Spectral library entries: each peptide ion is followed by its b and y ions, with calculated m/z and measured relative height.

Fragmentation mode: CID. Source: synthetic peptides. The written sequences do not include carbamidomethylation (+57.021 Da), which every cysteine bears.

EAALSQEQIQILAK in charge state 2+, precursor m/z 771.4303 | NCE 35
{218.1499, 5} [y2] {272.1241, 10} [b3] {331.2340, 39} [y3] {385.2082, 9} [b4] {407.2633, 1} [y7^2] {444.3181, 34} [y4]
{472.2402, 5} [b5] {535.8138, 4} [y9^2] {572.3766, 44} [y5] {579.3299, 12} [y10^2] {600.2988, 8} [b6] {635.8719, 27} [y11^2]
{671.3904, 29} [y12^2] {685.4607, 28} [y6] {706.9090, 3} [y13^2] {729.3414, 12} [b7] {813.5193, 33} [y7] {857.4000, 9} [b8]
{942.5618, 54} [y8] {970.4840, 22} [b9] {1070.6205, 41} [y9] {1098.5426, 18} [b10] {1157.6525, 100} [y10] {1211.6266, 34} [b11]
{1270.7366, 12} [y11] {1324.7107, 35} [b12] {1341.7737, 2} [y12] {1395.7478, 16} [b13] {1412.8108, 1} [y13]

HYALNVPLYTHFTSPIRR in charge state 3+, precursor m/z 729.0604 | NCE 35
{243.1290, 1} [b4^2] {271.1821, 1} [y4^2] {300.1505, 1} [b5^2] {301.1295, 14} [b2] {331.2201, 1} [y2] {349.6847, 1} [b6^2]
{365.2219, 1} [y6^2] {372.1666, 4} [b3] {398.2110, 1} [b7^2] {438.7561, 1} [y7^2] {444.3041, 2} [y3] {485.2507, 3} [b4]
{507.2856, 1} [y8^2] {536.2847, 1} [b9^2] {541.3569, 2} [y4] {599.2936, 5} [b5] {628.3889, 3} [y5] {639.3411, 3} [y10^2]
{655.3380, 2} [b11^2] {698.3621, 7} [b6] {744.4095, 15} [y12^2] {779.3961, 1} [b13^2] {793.9437, 6} [y13^2] {795.4148, 1} [b7]
{822.9121, 1} [b14^2] {850.9652, 15} [y14^2] {871.4385, 1} [b15^2] {876.5050, 1} [y7] {907.5072, 25} [y15^2] {908.4988, 7} [b8]
{927.9805, 1} [b16^2] {943.0258, 100} [y16^2] {1006.0311, 6} [b17^2] {1013.5639, 1} [y8] {1071.5621, 1} [b9] {1114.6116, 1} [y9]
{1172.6099, 1} [b10] {1309.6688, 1} [b11]

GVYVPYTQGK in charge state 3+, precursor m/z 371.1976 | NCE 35
{147.1128, 1} [y1] {157.0972, 100} [b2] {204.1343, 1} [y2] {217.1239, 1} [y4^2] {298.6556, 1} [y5^2] {320.1605, 10} [b3]
{332.1928, 1} [y3] {347.1819, 6} [y6^2] {396.7162, 9} [y7^2] {419.2289, 3} [b4] {433.2405, 6} [y4] {478.2478, 78} [y8^2]
{516.2817, 4} [b5] {527.7820, 1} [y9^2] {596.3038, 1} [y5] {693.3566, 11} [y6]

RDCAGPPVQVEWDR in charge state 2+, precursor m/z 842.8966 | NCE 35
{272.1353, 15} [b2] {290.1459, 2} [y2] {377.6687, 2} [b7^2] {427.2029, 1} [b8^2] {432.1660, 7} [b3] {466.2352, 1} [y7^2]
{476.2252, 44} [y3] {491.2322, 4} [b9^2] {503.2031, 10} [b4] {514.7616, 1} [y8^2] {540.7664, 4} [b10^2] {560.2245, 25} [b5]
{563.2880, 4} [y9^2] {591.7988, 2} [y10^2] {605.2678, 9} [y4] {605.2877, 9} [b11^2] {627.3173, 1} [y11^2] {657.2773, 6} [b6]
{698.3273, 4} [b12^2] {704.3362, 7} [y5] {707.3326, 1} [y12^2] {754.3301, 4} [b7] {755.8408, 3} [b13^2] {832.3948, 7} [y6]
{853.3985, 11} [b8] {931.4632, 1} [y7] {981.4571, 25} [b9] {1028.5160, 6} [y8] {1080.5255, 23} [b10] {1125.5687, 29} [y9]
{1182.5902, 20} [y10] {1209.5681, 71} [b11] {1253.6273, 16} [y11] {1395.6473, 6} [b12] {1413.6580, 46} [y12] {1510.6743, 100} [b13]
{1528.6849, 16} [y13]

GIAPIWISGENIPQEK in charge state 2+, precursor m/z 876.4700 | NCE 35
{276.1554, 2} [y2] {339.2027, 1} [b4] {404.2140, 1} [y3] {452.2867, 3} [b5] {457.7325, 1} [y8^2] {501.2485, 91} [y9^2]
{501.2667, 91} [y4] {614.3508, 4} [y5] {638.3661, 11} [b6] {650.8303, 3} [y11^2] {707.3723, 1} [y12^2] {728.3937, 7} [y6]
{751.4501, 22} [b7] {755.8986, 100} [y13^2] {791.4172, 32} [y14^2] {838.4822, 11} [b8] {847.9592, 1} [y15^2] {857.4363, 4} [y7]
{895.5036, 1} [b9] {914.4578, 20} [y8] {1001.4898, 49} [y9] {1024.5463, 5} [b10] {1114.5739, 23} [y10] {1138.5891, 4} [b11]
{1251.6732, 79} [b12] {1300.6532, 19} [y11] {1348.7260, 1} [b13] {1413.7373, 1} [y12] {1476.7845, 2} [b14] {1510.7900, 5} [y13]
{1581.8271, 1} [y14] {1605.8271, 3} [b15]

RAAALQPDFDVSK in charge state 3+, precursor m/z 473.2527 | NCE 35
{147.1128, 1} [y1] {167.1103, 1} [y3^2] {228.1455, 2} [b2] {234.1448, 1} [y2] {242.1555, 18} [b5^2] {298.1579, 1} [y5^2]
{299.1826, 1} [b3] {306.1848, 89} [b6^2] {333.2133, 1} [y3] {354.7112, 1} [b7^2] {355.6714, 1} [y6^2] {370.2197, 30} [b4]
{404.1978, 100} [y7^2] {412.2247, 2} [b8^2] {448.2402, 1} [y4] {468.2271, 1} [y8^2] {483.3038, 43} [b5] {485.7589, 1} [b9^2]
{543.2723, 1} [b10^2] {560.2877, 1} [y10^2] {592.8066, 1} [b11^2] {595.3086, 2} [y5] {611.3624, 40} [b6] {636.3226, 1} [b12^2]
{710.3356, 1} [y6] {807.3883, 99} [y7] {823.4421, 1} [b8] {935.4469, 1} [y8] {970.5105, 1} [b9]

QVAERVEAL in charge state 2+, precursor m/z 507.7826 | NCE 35
{203.1390, 79} [y2] {228.1343, 26} [b2] {299.1714, 6} [b3] {332.1816, 18} [y3] {342.1954, 2} [b6^2] {394.2191, 29} [y7^2]
{406.7167, 25} [b7^2] {428.2140, 23} [b4] {431.2500, 16} [y4] {442.2352, 100} [b8^2] {443.7533, 11} [y8^2] {584.3151, 2} [b5]
{587.3511, 36} [y5] {683.3835, 15} [b6] {716.3937, 22} [y6] {787.4308, 82} [y7] {812.4261, 34} [b7] {883.4632, 14} [b8]
{886.4993, 2} [y8]

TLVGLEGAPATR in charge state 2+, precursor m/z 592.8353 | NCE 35
{175.1190, 1} [y1] {215.1390, 15} [b2] {276.1666, 2} [y2] {314.2074, 10} [b3] {347.2037, 1} [y3] {351.1825, 1} [y7^2]
{371.2289, 6} [b4] {407.7245, 3} [y8^2] {436.2352, 1} [y9^2] {444.2565, 91} [y4] {484.3130, 27} [b5] {485.7694, 73} [y10^2]
{515.2936, 21} [y5] {542.3115, 1} [y11^2] {572.3151, 100} [y6] {613.3555, 31} [b6] {670.3770, 9} [b7] {701.3577, 87} [y7]
{741.4141, 44} [b8] {814.4418, 14} [y8] {838.4669, 1} [b9] {871.4632, 66} [y9] {909.5040, 2} [b10] {970.5316, 23} [y10]
{1010.5517, 3} [b11] {1083.6157, 1} [y11]

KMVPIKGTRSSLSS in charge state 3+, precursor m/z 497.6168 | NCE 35
{180.1092, 1} [b3^2] {193.0819, 5} [y2] {260.1427, 1} [b2] {285.1776, 1} [b5^2] {306.1660, 1} [y3] {318.6692, 1} [y6^2]
{349.2251, 1} [b6^2] {359.2112, 4} [b3] {369.1931, 1} [y7^2] {377.7358, 1} [b7^2] {393.1980, 1} [y4] {397.7038, 2} [y8^2]
{428.2597, 5} [b8^2] {461.7513, 8} [y9^2] {480.2300, 36} [y5] {506.3102, 2} [b9^2] {518.2933, 1} [y10^2] {549.8262, 2} [b10^2]
{566.8196, 40} [y11^2] {569.3480, 10} [b5] {593.3423, 2} [b11^2] {616.3539, 23} [y12^2] {636.3311, 6} [y6] {649.8843, 22} [b12^2]
{681.8741, 100} [y13^2] {693.4003, 28} [b13^2] {697.4429, 3} [b6] {737.3788, 2} [y7] {754.4644, 1} [b7] {794.4003, 19} [y8]
{855.5121, 1} [b8] {922.4952, 3} [y9] {1011.6132, 1} [b9] {1035.5793, 1} [y10] {1098.6453, 1} [b10] {1132.6321, 1} [y11]
{1231.7004, 1} [y12]

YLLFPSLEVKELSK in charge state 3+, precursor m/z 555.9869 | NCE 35
{234.1448, 1} [y2] {277.1547, 11} [b2] {302.6869, 1} [y5^2] {347.2289, 1} [y3] {352.2211, 1} [y6^2] {390.2387, 3} [b3]
{416.7424, 1} [y7^2] {473.2844, 1} [y8^2] {476.2715, 1} [y4] {516.8004, 1} [y9^2] {537.3071, 2} [b4] {565.3268, 6} [y10^2]
{604.3665, 1} [y5] {634.3599, 1} [b5] {638.8610, 12} [y11^2] {695.4030, 100} [y12^2] {703.4349, 1} [y6] {721.3920, 1} [b6]
{751.9451, 5} [y13^2] {760.4240, 1} [b13^2] {832.4775, 1} [y7] {834.4760, 1} [b7] {945.5615, 1} [y8] {963.5186, 1} [b8]
{1032.5935, 1} [y9] {1129.6464, 1} [y10]

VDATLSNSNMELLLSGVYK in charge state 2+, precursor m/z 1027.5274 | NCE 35
{286.1397, 1} [b3] {310.1761, 8} [y2] {387.1874, 3} [b4] {409.2445, 4} [y3] {466.2660, 23} [y4] {500.2715, 12} [b5]
{511.3000, 1} [y9^2] {553.2980, 65} [y5] {587.3035, 3} [b6] {666.3821, 71} [y6] {677.3578, 1} [y12^2] {701.3464, 6} [b7]
{734.3792, 1} [y13^2] {777.8953, 2} [y14^2] {779.4662, 51} [y7] {788.3785, 5} [b8] {884.9611, 9} [y16^2] {892.5502, 36} [y8]
{902.4214, 7} [b9] {977.9932, 1} [y18^2] {1021.5928, 4} [y9] {1033.4619, 1} [b10] {1152.6333, 23} [y10] {1162.5045, 9} [b11]
{1266.6763, 30} [y11] {1275.5885, 11} [b12] {1353.7083, 52} [y12] {1388.6726, 17} [b13] {1467.7512, 48} [y13] {1501.7567, 17} [b14]
{1554.7832, 100} [y14] {1588.7887, 6} [b15] {1645.8102, 1} [b16] {1667.8673, 17} [y15] {1744.8785, 8} [b17] {1768.9149, 2} [y16]
{1839.9520, 1} [y17] {1907.9419, 3} [b18]

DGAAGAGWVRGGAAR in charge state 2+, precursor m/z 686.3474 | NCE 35
{244.0928, 38} [b3] {246.1561, 4} [y2] {315.1299, 12} [b4] {317.1932, 4} [y3] {372.1514, 13} [b5] {374.2146, 12} [y4]
{431.2361, 100} [y5] {443.1885, 13} [b6] {471.2330, 4} [b10^2] {499.7438, 5} [b11^2] {500.7754, 16} [y10^2] {528.2545, 8} [b12^2]
{529.2861, 41} [y11^2] {563.7731, 2} [b13^2] {564.8047, 37} [y12^2] {587.3372, 8} [y6] {599.2916, 9} [b14^2] {600.3232, 24} [y13^2]
{686.2892, 3} [b8] {686.4056, 3} [y7] {785.3577, 9} [b9] {872.4849, 8} [y8] {929.5064, 24} [y9] {941.4588, 48} [b10]
{998.4802, 22} [b11] {1000.5435, 5} [y10] {1055.5017, 15} [b12] {1057.5649, 6} [y11] {1126.5388, 15} [b13] {1128.6021, 5} [y12]
{1197.5759, 84} [b14] {1199.6392, 5} [y13] {1256.6606, 1} [y14]